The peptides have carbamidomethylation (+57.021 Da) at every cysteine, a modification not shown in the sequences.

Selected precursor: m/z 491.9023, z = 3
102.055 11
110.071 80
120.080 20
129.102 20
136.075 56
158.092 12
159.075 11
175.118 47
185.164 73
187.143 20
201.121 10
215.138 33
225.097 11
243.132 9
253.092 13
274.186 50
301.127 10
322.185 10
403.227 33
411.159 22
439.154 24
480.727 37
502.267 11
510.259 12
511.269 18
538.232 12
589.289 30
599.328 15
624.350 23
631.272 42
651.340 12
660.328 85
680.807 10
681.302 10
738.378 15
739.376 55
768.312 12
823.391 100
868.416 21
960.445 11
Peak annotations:
y1 +R 175.118
y2 +V 274.186
y3 +E 403.227
y5 +AD 589.289
y6 +A 660.328
y7 +Y 823.391
y8 +H 960.445
y8++ 480.727
y11++ +DAD 631.272
y12++ +V 680.807
y1-NH3 158.092
a2 185.164
int DH-CO 225.097
int DH 253.092
int HY 301.127
int DADH 439.154
immonium E 102.055
immonium H 110.071
immonium Y 136.075
y12++ isotope 681.302
Putative IDs: {"LVDADHYAADEVR": "confident, 99%"}
Modified residues: none
Monoisotopic mass: 1472.6896 Da
Intensity explained: 67%
Cleavages seen: 9 of 12
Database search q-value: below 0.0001
Order not shown by the fragments: D3-D5, A9-D10

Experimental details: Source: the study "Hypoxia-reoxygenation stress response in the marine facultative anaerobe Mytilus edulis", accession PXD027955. The sample under study is from Mytilus edulis. Sample conditions: material: digestive gland mitochondria; extract: phosphoprotein enrichment; treatment: normoxic control. Proteins were digested with trypsin. Mass spectrometer: Q Exactive.